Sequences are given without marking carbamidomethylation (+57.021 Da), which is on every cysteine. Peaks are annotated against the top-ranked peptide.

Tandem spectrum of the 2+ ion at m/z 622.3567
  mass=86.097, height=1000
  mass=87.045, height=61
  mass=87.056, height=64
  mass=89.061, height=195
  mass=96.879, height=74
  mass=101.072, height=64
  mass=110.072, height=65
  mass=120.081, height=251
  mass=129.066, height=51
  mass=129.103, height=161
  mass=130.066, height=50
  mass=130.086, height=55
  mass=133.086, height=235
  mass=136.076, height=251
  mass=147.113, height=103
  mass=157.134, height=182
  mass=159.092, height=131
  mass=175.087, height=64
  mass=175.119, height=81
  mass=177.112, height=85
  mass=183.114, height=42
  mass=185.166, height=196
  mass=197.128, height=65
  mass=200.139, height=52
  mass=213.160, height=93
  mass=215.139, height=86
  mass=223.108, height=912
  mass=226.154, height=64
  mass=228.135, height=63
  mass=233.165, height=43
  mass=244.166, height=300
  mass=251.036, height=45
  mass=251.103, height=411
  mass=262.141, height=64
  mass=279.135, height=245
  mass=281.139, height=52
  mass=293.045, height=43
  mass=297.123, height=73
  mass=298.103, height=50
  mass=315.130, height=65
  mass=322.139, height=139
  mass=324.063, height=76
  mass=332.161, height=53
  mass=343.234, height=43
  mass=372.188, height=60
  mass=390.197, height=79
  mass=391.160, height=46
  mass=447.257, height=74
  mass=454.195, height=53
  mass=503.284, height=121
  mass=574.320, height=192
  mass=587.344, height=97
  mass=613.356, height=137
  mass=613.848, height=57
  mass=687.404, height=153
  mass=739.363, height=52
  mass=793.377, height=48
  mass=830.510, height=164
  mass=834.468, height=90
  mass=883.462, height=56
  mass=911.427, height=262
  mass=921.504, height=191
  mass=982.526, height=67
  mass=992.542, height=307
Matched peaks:
147.113 → y1
244.166 → y2
343.234 → y3
830.510 → y8
315.130 → b3
129.103 → y1-H2O
130.086 → y1-NH3
226.154 → y2-H2O
298.103 → b3-NH3
454.195 → b5-NH3
883.462 → b9-H2O
101.072 → a1
613.356 → p-H2O(2+)
613.848 → p-NH3(2+)
228.135 → internal VGA
86.097 → Imm-L/I
120.081 → Imm-F
Assignment: QGEVGAVFIVPK (90%)
PTMs: none
Matched intensity: 31%
Species: Saccharomyces cerevisiae

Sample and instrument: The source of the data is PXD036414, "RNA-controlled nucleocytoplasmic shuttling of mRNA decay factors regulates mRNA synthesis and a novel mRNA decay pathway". The sample is from Saccharomyces cerevisiae. Sample details: treatment: anti-FLAG pull-down (bait Xrn1-FLAG); extract: SDS-PAGE in-gel tryptic digest. Proteolysis: trypsin. Spectra from Q Exactive, fragmentation method HCD.